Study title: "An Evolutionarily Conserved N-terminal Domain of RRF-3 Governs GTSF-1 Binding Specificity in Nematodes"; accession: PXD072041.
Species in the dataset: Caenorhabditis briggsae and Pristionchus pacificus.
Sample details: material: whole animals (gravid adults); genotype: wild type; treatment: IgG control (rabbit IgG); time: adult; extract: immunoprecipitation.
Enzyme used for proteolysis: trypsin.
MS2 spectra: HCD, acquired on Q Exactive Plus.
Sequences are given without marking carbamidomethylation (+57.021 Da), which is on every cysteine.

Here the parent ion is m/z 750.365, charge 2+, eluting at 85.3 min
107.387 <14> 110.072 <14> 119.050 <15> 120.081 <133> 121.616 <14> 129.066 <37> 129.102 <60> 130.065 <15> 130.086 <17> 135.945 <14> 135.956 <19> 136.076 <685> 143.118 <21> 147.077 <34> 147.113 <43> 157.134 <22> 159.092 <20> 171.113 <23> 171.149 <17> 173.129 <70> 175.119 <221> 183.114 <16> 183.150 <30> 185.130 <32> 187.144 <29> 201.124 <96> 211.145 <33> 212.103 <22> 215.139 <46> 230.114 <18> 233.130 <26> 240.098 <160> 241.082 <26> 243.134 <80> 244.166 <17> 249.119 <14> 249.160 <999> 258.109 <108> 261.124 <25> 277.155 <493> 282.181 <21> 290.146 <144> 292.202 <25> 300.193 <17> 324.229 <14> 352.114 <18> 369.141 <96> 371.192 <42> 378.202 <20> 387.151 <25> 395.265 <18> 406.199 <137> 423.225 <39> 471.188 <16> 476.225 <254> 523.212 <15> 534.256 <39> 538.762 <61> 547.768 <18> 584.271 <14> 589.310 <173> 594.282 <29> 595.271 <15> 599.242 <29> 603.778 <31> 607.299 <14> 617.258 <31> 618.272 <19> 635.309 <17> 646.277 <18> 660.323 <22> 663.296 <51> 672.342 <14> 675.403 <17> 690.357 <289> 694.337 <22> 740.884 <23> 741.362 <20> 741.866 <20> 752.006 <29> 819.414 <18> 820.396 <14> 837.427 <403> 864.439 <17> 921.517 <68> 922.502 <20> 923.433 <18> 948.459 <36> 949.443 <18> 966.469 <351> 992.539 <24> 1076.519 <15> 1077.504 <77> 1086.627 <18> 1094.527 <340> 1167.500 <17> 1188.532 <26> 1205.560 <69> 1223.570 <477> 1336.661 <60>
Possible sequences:
  YLEQEFTLWDR [secure, 99%]
PTMs: none; Chemical formula: C70H98N16O21; Monoisotopic mass: 1498.7092 Da; Cleavages seen: 10 of 10; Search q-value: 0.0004; Protein: Acyl carrier protein (WBGene00091851, A0A2A6BXU7); Position in protein: 3868-3878; Organism: Pristionchus pacificus; Neutral mass: 1498.715 Da; Order taken from the database: none
Annotated peaks:
175.119,y1 +R
290.146,y2 +D
476.225,y3 +W
589.310,y4 +L
690.357,y5 +T
837.427,y6 +F
966.469,y7 +E
1094.527,y8 +Q
547.768,y8 2+
1223.570,y9 +E
1336.661,y10 +L
277.155,b2 +YL
406.199,b3 +E
534.256,b4 +Q
663.296,b5 +E
672.342,y5-H2O
819.414,y6-H2O
820.396,y6-NH3
948.459,y7-H2O
949.443,y7-NH3
1076.519,y8-H2O
1077.504,y8-NH3
538.762,y8-H2O 2+
1205.560,y9-H2O
603.778,y9-NH3 2+
660.323,y10-NH3 2+
646.277,b5-NH3
249.160,a2
378.202,a3
741.362,prec-H2O 2+
187.144,internal TL-CO
215.139,internal TL
230.114,internal EQ-CO
240.098,internal EQ-H2O
243.134,internal LE
258.109,internal EQ
369.141,internal EQE-H2O
371.192,internal LEQ
387.151,internal EQE
120.081,immonium F
136.076,immonium Y
159.092,immonium W
741.866,prec-H2O 2+ iso1